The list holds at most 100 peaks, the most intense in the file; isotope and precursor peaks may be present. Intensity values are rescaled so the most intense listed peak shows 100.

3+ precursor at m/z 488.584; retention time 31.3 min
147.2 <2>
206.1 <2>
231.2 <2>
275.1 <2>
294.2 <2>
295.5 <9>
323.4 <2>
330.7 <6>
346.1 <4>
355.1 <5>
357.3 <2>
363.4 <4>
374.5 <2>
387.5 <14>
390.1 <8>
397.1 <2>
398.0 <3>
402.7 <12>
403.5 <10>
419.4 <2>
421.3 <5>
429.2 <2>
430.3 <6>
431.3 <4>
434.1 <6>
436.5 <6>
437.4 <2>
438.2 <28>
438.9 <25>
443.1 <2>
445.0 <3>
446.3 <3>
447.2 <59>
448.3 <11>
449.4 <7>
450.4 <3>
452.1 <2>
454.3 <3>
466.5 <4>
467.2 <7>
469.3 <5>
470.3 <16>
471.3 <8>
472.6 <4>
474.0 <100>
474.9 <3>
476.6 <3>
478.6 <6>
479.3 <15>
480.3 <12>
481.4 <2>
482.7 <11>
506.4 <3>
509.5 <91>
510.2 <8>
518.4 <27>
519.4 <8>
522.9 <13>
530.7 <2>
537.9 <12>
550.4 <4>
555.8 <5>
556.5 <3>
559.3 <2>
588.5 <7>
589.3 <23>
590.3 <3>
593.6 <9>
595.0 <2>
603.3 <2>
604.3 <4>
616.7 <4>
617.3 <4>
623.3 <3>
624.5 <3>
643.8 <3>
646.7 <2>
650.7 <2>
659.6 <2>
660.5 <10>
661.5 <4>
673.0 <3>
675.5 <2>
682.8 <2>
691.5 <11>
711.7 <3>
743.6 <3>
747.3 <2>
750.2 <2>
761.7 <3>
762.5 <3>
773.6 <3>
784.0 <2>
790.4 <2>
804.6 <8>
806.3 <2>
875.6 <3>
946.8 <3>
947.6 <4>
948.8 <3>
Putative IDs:
  TEFDVVLAAAGDQK | near certain
PTMs: none
Chemical formula: C64H102N16O23
Calculated mass: 1462.7304 Da
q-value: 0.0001
Measured neutral mass: 1462.730 Da
Order not shown by the fragments: T1-V6, D12-K14
Ions assigned:
390.1: y3
447.2: y4
518.4: y5
589.3: y6
295.5: y6²⁺
660.5: y7
773.6: y8
387.5: y8²⁺
691.5: b6
804.6: b7
402.7: b7²⁺
875.6: b8
438.2: b8²⁺
474.0: b9²⁺
509.5: b10²⁺
537.9: b11²⁺
482.7: precursor-H2O³⁺
448.3: y4 isotope
519.4: y5 isotope
590.3: y6 isotope
661.5: y7 isotope

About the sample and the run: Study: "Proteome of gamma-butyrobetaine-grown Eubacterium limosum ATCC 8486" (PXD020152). The sample comes from Eubacterium limosum. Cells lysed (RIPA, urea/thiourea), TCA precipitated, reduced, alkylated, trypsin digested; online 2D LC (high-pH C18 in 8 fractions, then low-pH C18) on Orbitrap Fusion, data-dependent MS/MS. Sample details: strain: ATCC 8486; genome: CP019962.1; material: cells; treatment: gamma-butyrobetaine as growth substrate; dose: 50 mM; medium: defined anaerobic low salt medium. The peptides come from proteins digested with trypsin. The measurements were made on Orbitrap Fusion. Fragments were measured at unit resolution, so match them within 0.5 m/z.